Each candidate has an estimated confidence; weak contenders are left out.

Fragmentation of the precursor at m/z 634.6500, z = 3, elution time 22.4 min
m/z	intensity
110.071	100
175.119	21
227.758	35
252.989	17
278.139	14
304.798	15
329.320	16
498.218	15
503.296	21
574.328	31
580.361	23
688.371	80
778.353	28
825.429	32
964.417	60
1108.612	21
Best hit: (tmtpro)-EDDGGADLHNATNLR
P(correct): 99%
Not ruled out: -
Modifications: a TMTpro tag on the N-terminus
Calculated mass: 1900.9200 Da
Mass error: +4.3 ppm
Intensity explained: 71%
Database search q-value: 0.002
Protein: Uncharacterized protein KIAA0930 (KIAA0930, Q6ICG6)
Order not fixed by the main ion series: E1-G5, A6-D7, T12-L14
What each peak is: 110.071 is immonium H, 175.119 is y1, 503.296 is y4, 574.328 is y5, 688.371 is y6, 778.353 is b5, 825.429 is y7, 964.417 is b7

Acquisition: The sample was obtained from Homo sapiens. Conditions of this sample: material: cells. The protease used was trypsin. Fragmentation method: HCD.